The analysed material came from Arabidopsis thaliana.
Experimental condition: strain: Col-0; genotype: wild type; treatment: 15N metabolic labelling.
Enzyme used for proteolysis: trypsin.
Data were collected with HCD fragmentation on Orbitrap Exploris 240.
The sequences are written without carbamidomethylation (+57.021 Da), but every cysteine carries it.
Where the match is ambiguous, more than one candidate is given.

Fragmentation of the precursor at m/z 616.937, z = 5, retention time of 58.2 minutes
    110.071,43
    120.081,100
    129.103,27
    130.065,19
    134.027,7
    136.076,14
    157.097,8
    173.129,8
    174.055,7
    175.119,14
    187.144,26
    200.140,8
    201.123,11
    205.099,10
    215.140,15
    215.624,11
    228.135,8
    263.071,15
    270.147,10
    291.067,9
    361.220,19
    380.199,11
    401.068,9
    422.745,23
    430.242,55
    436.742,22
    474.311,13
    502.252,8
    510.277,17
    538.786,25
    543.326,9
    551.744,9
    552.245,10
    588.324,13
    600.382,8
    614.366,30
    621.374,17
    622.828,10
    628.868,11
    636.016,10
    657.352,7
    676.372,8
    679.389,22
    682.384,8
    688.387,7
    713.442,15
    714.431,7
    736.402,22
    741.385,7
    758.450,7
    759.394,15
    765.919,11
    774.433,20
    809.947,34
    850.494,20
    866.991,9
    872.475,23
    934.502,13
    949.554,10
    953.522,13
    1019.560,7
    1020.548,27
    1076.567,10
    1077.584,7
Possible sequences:
  LNHHLSGLFGVSSLAW(kyn)TGHLVHVAIPASR (fairly confident, 90%)
Elemental formula: C140H218N42O37 | Matched intensity: 64% | Backbone bonds with an ion: 17 of 28 | Observed mass: 3079.649 Da
Annotation: 110.071 (immonium H); 120.081 (immonium F); 129.103 (GV-CO internal); 157.097 (GV internal); 173.129 (LS-CO internal); 175.119 (y1); 200.140 (a2); 201.123 (LS internal); 205.099 (FG internal); 215.624 (y4^2); 228.135 (b2); 380.199 (b7^2); 430.242 (y4); 436.742 (b8^2); 502.252 (b4); 510.277 (b9^2); 538.786 (b10^2); 543.326 (y5); 588.324 (b11^2); 614.366 (y6); 622.828 (b12-H2O^2); 628.868 (y12^2); 636.016 (y18^3); 679.389 (y13^2); 741.385 (b7-H2O); 759.394 (b7); 765.919 (y14-NH3^2); 774.433 (y14^2); 809.947 (y15^2); 850.494 (y8); 872.475 (b8); 949.554 (y9); 953.522 (y18^2); 1076.567 (b10)